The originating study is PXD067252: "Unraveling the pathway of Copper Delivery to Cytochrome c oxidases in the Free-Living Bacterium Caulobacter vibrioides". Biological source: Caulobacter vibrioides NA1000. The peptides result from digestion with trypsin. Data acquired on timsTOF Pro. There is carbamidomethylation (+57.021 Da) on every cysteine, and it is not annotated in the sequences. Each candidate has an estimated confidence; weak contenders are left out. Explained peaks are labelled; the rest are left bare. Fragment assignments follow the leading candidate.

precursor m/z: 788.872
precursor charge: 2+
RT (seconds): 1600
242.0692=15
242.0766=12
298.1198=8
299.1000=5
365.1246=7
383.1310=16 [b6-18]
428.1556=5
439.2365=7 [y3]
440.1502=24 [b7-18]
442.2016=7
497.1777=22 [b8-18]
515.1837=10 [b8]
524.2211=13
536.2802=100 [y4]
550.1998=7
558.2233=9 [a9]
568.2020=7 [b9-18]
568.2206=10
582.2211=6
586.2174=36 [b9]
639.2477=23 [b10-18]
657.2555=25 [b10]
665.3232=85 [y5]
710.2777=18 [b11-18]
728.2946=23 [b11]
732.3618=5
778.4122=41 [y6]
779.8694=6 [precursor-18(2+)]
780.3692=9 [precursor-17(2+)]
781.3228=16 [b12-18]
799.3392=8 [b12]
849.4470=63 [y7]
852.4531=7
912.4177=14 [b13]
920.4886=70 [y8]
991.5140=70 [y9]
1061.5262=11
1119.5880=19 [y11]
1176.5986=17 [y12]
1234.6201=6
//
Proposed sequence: DGGGGGGGAAAAIEPTYR 0.99
Matched intensity: 85%
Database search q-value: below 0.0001
Protein: ABC transporter ATP-binding protein (CCNA_01985, A0A0H3CAU5)
Neutral mass: 1575.729 Da